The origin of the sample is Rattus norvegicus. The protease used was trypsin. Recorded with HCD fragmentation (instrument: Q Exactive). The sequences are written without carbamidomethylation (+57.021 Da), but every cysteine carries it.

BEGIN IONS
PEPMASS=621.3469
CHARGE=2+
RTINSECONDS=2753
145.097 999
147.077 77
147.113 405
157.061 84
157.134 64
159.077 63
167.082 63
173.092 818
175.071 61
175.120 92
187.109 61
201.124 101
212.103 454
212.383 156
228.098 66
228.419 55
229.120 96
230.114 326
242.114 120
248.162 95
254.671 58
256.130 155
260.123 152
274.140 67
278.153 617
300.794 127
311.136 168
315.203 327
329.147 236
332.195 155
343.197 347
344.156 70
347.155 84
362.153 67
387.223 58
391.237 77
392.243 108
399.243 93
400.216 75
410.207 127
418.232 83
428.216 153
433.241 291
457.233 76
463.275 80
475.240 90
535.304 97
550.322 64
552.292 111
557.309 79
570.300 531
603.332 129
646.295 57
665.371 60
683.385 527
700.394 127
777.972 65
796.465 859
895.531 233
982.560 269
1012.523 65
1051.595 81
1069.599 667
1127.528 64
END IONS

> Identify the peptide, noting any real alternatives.
TASSVLLHTGQK (99%)

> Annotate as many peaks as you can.
147.113: y1 +K | 332.195: y3 +GQ | 433.241: y4 +T | 570.300: y5 +H | 683.385: y6 +L | 796.465: y7 +L | 895.531: y8 +V | 982.560: y9 +S | 1069.599: y10 +S | 535.304: y10^2 | 173.092: b2 +TA | 260.123: b3 +S | 347.155: b4 +S | 552.292: y5-18 | 665.371: y6-18 | 1051.595: y10-18 | 242.114: b3-18 | 329.147: b4-18 | 428.216: b5-18 | 145.097: a2 | 147.077: int. SS-28 | 157.061: int. SS-18 | 159.077: int. AS | 175.071: int. SS | 187.109: int. SV | 256.130: int. SSV-18 | 274.140: int. SSV | 387.223: int. SSVL

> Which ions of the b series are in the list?
b2, b3 and b4.

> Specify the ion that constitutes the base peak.
The annotation at m/z 145.097 is a2, which stands for the first 2 residues (TA), charge 1+, minus CO.

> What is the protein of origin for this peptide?
Aldo-keto reductase family 1 member A1 (Akr1a1, P51635), residues 2 to 13.